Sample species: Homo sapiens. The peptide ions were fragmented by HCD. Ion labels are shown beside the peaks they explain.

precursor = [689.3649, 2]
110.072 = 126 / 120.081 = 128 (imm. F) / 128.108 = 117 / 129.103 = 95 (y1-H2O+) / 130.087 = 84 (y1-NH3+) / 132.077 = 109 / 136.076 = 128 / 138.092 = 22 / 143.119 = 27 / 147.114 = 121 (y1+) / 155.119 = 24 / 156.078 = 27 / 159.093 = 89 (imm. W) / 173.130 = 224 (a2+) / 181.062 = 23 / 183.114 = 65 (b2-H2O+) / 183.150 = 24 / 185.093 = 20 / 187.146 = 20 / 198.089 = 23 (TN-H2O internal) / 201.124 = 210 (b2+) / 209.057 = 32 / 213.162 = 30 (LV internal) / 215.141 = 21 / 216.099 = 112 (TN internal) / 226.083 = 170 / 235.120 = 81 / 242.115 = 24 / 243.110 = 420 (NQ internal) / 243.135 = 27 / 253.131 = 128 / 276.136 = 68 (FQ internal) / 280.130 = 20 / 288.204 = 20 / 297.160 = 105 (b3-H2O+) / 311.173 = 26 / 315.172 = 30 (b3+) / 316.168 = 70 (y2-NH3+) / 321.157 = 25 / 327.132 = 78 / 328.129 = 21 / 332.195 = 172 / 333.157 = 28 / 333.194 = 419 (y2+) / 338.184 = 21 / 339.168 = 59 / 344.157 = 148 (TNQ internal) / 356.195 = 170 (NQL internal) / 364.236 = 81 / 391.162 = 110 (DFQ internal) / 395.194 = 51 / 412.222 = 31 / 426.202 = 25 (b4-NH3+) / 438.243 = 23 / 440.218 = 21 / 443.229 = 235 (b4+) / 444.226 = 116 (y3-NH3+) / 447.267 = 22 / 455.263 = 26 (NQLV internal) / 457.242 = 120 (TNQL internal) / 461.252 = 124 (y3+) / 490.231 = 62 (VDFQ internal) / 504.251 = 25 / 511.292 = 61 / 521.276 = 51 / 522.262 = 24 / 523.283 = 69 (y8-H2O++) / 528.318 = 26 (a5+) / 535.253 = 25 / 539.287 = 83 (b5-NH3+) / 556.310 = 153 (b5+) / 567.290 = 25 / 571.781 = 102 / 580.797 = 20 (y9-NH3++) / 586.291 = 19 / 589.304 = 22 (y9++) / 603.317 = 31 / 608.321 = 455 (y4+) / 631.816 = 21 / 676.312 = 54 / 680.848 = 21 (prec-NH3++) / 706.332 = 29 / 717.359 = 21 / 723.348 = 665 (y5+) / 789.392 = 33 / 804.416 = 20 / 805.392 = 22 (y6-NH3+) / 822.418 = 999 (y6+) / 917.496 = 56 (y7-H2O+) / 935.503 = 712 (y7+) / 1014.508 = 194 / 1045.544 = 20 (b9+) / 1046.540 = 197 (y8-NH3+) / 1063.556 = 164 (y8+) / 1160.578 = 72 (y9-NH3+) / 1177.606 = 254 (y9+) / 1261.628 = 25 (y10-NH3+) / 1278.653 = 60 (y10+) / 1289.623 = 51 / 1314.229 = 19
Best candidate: VTNQLVDFQWK (almost certain, 99%)
Mass error: +4.6 ppm
Precursor neutral mass: 1376.715 Da
Order not fixed by the main ion series: none